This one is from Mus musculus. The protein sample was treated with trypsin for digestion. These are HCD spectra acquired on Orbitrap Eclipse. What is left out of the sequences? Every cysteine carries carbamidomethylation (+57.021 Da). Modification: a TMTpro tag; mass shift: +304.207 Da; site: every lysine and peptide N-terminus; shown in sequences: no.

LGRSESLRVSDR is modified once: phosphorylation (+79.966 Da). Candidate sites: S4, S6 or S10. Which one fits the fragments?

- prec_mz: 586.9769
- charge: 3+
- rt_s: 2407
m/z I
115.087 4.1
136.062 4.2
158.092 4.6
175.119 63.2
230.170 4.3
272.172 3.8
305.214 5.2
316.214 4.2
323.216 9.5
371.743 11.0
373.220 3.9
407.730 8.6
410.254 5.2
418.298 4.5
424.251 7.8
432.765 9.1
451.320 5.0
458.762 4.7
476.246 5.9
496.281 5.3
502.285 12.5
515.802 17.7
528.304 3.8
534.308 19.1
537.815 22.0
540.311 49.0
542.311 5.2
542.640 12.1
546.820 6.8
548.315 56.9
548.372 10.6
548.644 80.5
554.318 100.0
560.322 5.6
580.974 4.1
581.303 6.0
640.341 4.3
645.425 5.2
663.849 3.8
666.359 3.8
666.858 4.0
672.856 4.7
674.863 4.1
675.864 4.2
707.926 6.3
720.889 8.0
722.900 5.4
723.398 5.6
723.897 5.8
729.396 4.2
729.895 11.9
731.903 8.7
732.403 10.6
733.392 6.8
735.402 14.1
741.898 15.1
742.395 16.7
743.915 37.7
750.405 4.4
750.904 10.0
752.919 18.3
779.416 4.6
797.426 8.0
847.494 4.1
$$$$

When tested against b5++ at 424.251 and b5 at 847.494, the placement at S6 holds and the placement at S4 does not. With the modification on S6 there is a fit to y6++ at 373.220 and y4 at 476.246; with it on S10 there is not. LGRSES[Phospho]LRVSDR, modified at S6.

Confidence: near certain
Ion assignments: [(158.092, "y1-NH3"), (175.119, "y1"), (305.214, "intact tag"), (316.214, "b3++"), (373.220, "y6++"), (407.730, "y7-H3PO4++"), (418.298, "b1"), (424.251, "b5++"), (458.762, "b6-H3PO4++"), (476.246, "y4"), (554.318, "parent-H3PO4+++"), (580.974, "parent-H2O+++"), (581.303, "parent-NH3+++"), (743.915, "b11-H3PO4++"), (847.494, "b5")]